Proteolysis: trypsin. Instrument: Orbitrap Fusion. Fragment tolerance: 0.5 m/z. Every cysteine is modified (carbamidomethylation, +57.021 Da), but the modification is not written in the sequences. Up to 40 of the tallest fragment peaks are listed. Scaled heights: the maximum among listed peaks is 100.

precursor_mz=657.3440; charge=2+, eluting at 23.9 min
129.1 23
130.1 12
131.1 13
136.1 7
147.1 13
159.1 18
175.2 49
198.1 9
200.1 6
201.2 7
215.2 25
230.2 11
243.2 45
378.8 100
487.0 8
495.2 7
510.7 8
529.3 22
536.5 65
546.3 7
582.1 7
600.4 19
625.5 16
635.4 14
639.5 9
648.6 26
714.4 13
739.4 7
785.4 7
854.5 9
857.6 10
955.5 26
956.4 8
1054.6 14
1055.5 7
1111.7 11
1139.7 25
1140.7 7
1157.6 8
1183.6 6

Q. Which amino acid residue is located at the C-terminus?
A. R, that is, arginine.

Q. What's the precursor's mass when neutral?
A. The neutral mass is 1312.673 Da, from (m/z − 1.00728) × 2.

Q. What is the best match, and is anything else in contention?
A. LEVTDRAPQER (very high)

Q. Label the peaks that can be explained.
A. 175.2 y1; 215.2 a2; 243.2 b2; 378.8 y6 2+; 487.0 y8 2+; 529.3 y4; 536.5 y9 2+; 600.4 y5; 648.6 prec-H2O 2+; 714.4 b6; 739.4 y6-NH3; 785.4 b7; 854.5 y7-NH3; 955.5 y8-NH3; 956.4 y8-NH3 iso1; 1054.6 y9-NH3; 1055.5 y9-NH3 iso1; 1111.7 a10; 1139.7 b10; 1140.7 b10 iso1; 1183.6 y10-NH3

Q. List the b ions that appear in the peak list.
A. b2, b6, b7 and b10.

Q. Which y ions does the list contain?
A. y1, y4, y5, y6, y8 and y9.

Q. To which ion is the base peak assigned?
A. Peak m/z 378.8 -> y6 2+: the last 6 residues (RAPQER), charge 2+.